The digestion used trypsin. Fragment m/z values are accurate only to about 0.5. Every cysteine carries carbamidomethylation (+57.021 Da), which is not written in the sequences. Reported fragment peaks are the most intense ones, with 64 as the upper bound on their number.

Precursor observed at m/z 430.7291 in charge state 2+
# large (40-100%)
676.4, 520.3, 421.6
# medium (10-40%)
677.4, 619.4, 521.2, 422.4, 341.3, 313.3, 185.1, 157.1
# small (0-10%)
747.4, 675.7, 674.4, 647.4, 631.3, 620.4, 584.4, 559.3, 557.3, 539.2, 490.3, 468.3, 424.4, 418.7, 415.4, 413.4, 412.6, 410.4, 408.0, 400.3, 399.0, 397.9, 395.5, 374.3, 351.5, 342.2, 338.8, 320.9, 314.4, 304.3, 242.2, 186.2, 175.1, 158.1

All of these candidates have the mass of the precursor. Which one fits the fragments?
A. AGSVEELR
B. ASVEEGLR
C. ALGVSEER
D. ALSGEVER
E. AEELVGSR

It is C, ALGVSEER. Matches (b and y ions) = 2 for A, 3 for B, 11 for C, 7 for D and 3 for E.

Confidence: 99%
Identified fragments: 676.4 y6, 520.3 y4, 421.6 precursor-H2O^2+, 341.3 b4, 677.4 y6 isotope, 185.1 b2, 313.3 a4, 157.1 a2 or y1-H2O, 619.4 y5, 521.2 y4 isotope, 242.2 b3, 395.5 y7^2+, 620.4 y5 isotope, 304.3 y2, 338.8 y6^2+, 557.3 b6